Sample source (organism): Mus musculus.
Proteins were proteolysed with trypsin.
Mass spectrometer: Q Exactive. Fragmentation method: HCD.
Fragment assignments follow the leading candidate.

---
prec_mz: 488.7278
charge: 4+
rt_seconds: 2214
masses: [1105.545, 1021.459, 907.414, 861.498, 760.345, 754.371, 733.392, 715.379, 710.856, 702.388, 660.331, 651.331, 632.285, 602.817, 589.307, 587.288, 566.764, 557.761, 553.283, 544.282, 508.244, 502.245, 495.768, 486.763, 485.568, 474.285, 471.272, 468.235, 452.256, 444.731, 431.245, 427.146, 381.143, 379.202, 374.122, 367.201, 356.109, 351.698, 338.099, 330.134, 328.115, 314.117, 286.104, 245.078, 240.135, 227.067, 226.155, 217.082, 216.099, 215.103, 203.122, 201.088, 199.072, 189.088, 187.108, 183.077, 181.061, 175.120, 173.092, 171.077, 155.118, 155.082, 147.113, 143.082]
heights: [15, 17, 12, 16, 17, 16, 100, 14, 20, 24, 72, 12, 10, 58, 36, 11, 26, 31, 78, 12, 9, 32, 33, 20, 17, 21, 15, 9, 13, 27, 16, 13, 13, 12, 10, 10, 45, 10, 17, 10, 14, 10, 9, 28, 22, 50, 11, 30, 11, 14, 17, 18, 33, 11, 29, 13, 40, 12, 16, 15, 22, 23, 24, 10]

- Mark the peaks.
  147.11 is y1, 171.08 is internal-ST-H2O, 173.09 is internal-EA-CO, 183.08 is internal-EA-H2O, 187.11 is internal-DV-CO, 189.09 is internal-ST, 201.09 is internal-EA, 215.10 is internal-DV, 217.08 is a2, 226.16 is internal-KP, 227.07 is b2-H2O, 245.08 is b2, 356.11 is b3-H2O, 367.20 is y6++, 374.12 is b3, 379.20 is y3, 427.15 is b4-H2O, 431.25 is y7++, 486.76 is y8-H2O++, 495.77 is y8++, 508.24 is y4, 544.28 is y9-H2O++, 553.28 is y9++, 587.29 is internal-PKETM, 602.82 is y10++, 651.33 is y11-H2O++, 660.33 is y11++, 710.86 is y12++, 715.38 is y6-H2O, 733.39 is y6, 754.37 is y13++

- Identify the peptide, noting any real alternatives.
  {"EDEASTDVDEKPKETMK": 0.99}

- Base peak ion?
  m/z 733.392 is y6: the last 6 residues (PKETMK), charge 1+.

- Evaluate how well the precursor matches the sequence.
  The m/z should be 488.7255 in theory, so the error is +4.7 ppm.

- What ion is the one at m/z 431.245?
  The ion y7++ gives the peak at m/z 431.245; it corresponds to the last 7 residues (KPKETMK), charge 2+.